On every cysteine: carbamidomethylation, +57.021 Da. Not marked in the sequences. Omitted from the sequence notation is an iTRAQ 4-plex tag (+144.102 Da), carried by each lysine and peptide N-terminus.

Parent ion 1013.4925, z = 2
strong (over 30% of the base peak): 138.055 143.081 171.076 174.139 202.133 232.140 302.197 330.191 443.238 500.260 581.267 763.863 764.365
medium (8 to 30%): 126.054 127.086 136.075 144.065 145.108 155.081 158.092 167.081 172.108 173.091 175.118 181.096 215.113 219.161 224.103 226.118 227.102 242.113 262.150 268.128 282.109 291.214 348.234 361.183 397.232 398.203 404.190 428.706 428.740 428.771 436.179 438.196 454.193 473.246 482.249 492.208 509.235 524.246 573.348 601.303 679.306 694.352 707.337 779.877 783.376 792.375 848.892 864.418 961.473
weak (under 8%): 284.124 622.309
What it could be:
#1 GQP[Oxidation]GP[Oxidation]P[Oxidation]GPQGPP[Oxidation]GIGYEGR, probability 75%
Measured neutral mass: 2024.970 Da
Interpreted peaks: [(127.09, "int GP-CO"), (136.08, "Imm-Y"), (143.08, "int P[Oxidation]G-CO"), (145.11, "whole tag"), (155.08, "int GP"), (158.09, "y1-NH3"), (171.08, "int P[Oxidation]G"), (174.14, "a1"), (175.12, "y1"), (202.13, "b1"), (215.11, "y2-NH3"), (226.12, "int PQ"), (227.10, "int P[Oxidation]P[Oxidation]"), (232.14, "y2"), (242.11, "int QP[Oxidation]"), (268.13, "int P[Oxidation]GP"), (284.12, "int P[Oxidation]GP[Oxidation]"), (302.20, "a2"), (330.19, "b2"), (361.18, "y3"), (443.24, "b3"), (454.19, "int P[Oxidation]GP[Oxidation]P[Oxidation]G"), (482.25, "b4-H2O"), (500.26, "b4"), (509.24, "int P[Oxidation]P[Oxidation]GPQ"), (524.25, "y4"), (581.27, "y5"), (622.31, "y12^2"), (694.35, "y6"), (707.34, "y14^2"), (763.86, "y15^2"), (764.37, "y15^2+i"), (783.38, "b7"), (792.38, "y16^2"), (848.89, "y17^2"), (864.42, "y8"), (961.47, "y9")]

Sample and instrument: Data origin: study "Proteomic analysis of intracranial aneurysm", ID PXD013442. The sample originates from Homo sapiens. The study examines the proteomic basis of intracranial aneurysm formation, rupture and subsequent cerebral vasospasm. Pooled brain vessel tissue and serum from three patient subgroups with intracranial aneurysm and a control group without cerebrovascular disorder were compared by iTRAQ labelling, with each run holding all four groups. Sample details: material: brain vessel tissue; groups in itraq mix: control and three intracranial aneurysm subgroups (pooled). Protease used: trypsin. How were the spectra acquired? On LTQ Orbitrap, using HCD.